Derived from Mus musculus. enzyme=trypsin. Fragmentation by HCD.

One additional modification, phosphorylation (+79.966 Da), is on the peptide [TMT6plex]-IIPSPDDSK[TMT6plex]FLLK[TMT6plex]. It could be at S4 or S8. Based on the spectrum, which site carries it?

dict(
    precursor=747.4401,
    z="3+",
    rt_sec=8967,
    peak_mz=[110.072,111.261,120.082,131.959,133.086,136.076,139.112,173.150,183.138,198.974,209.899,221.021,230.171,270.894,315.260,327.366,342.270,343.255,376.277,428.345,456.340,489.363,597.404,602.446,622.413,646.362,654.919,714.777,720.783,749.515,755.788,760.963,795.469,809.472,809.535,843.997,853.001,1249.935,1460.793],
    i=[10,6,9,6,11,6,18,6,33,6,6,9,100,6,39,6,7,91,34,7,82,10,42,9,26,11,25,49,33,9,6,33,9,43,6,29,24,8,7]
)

The site that agrees with y6++ at 597.404, y7++ at 654.919 and y9++ at 760.963 is S4 and not S8. Modification site S4, peptide [TMT6plex]-IIPS[Phospho]PDDSK[TMT6plex]FLLK[TMT6plex].

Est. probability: 0.99
Peak identities:
120.08: immonium F
230.17: cleaved tag
315.26: a1
343.26: b1
376.28: y1
428.35: a2
456.34: b2
489.36: y2
597.40: y6++
602.45: y3
622.41: b4-H3PO4
654.92: y7++
714.78: prec-H3PO4+++
749.52: y4
760.96: y9++
795.47: y10-H3PO4++
844.00: y11-H3PO4++